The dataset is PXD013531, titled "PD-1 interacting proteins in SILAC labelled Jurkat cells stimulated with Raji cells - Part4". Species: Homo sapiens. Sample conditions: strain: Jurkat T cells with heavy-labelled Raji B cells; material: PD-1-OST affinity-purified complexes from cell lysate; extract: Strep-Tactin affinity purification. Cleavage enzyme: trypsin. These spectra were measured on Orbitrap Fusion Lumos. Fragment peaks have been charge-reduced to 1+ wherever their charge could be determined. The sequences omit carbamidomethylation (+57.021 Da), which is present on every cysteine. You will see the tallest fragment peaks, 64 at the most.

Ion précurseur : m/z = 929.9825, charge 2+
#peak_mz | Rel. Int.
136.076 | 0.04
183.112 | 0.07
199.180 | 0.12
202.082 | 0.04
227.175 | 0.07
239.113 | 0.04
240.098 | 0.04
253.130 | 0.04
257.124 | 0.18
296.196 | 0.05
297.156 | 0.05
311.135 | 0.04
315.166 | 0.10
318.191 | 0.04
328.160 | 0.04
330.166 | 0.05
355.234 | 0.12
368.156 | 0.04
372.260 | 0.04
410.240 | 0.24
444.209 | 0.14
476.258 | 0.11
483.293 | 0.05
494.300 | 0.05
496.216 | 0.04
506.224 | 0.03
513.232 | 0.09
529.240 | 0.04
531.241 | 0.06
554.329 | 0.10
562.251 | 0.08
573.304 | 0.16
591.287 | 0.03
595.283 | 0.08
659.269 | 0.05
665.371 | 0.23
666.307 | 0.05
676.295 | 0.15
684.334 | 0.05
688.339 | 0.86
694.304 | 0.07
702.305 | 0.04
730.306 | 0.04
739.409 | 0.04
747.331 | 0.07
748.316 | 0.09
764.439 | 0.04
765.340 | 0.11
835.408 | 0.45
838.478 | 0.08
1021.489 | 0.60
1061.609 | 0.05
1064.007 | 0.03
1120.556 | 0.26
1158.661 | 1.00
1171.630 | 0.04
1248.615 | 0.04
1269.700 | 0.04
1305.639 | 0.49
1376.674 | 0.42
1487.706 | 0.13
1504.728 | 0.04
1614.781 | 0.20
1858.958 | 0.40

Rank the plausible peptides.
IIQQAGQVWFPDSAYK(+8) (0.99)

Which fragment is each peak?
136.076 (Y immonium), 199.180 (a2), 227.175 (b2), 257.124 (QQ internal), 318.191 (y2), 328.160 (QQA internal), 355.234 (b3), 476.258 (y4), 483.293 (b4), 554.329 (b5), 591.287 (y5), 688.339 (y6), 739.409 (b7), 835.408 (y7), 838.478 (b8), 1021.489 (y8), 1120.556 (y9), 1171.630 (b10), 1248.615 (y10), 1305.639 (y11), 1376.674 (y12), 1487.706 (y13-NH3), 1504.728 (y13), 1614.781 (y14-H2O), 1858.958 (parent)